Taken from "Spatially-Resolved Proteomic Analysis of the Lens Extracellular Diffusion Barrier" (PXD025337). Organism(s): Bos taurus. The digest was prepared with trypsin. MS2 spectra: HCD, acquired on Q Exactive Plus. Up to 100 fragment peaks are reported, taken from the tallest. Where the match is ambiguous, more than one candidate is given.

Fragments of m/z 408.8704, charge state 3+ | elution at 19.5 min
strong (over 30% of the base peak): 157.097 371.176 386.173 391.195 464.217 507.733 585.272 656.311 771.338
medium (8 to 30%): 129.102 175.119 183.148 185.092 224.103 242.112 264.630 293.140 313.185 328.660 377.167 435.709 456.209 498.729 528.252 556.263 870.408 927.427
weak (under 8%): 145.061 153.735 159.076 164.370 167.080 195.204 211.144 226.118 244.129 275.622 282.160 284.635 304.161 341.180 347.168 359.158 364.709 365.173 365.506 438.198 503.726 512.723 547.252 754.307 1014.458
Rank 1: IPSGVDAGHSER, 0.99
Intensity explained: 92%; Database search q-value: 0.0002; Protein match: Alpha-crystallin A chain (CRYAA, P02470); Location: 146-157; Protein's organism: Bos taurus; Neutral mass: 1223.589 Da
Annotation: 129.10 (int GV-CO) | 145.06 (int SG) | 157.10 (int GV) | 167.08 (int PS-H2O) | 175.12 (y(1)) | 183.15 (a(2)) | 185.09 (int PS) | 211.14 (b(2)) | 224.10 (int PSG-H2O) | 226.12 (int SGV-H2O) | 242.11 (int PSG) | 244.13 (int SGV) | 264.63 (y(4)(2+)) | 293.14 (y(5)(2+)) | 304.16 (y(2)) | 328.66 (y(6)(2+)) | 341.18 (int PSGV) | 359.16 (int SGVD) | 371.18 (y(11)(3+)) | 377.17 (y(7)-H2O(2+)) | 386.17 (y(7)(2+)) | 391.20 (y(3)) | 435.71 (y(8)(2+)) | 456.21 (int PSGVD) | 464.22 (y(9)(2+)) | 498.73 (y(10)-H2O(2+)) | 507.73 (y(10)(2+)) | 528.25 (y(4)) | 547.25 (y(11)-H2O(2+)) | 556.26 (y(11)(2+)) | 585.27 (y(5)) | 656.31 (y(6)) | 754.31 (y(7)-NH3) | 771.34 (y(7)) | 870.41 (y(8)) | 927.43 (y(9)) | 1014.46 (y(10))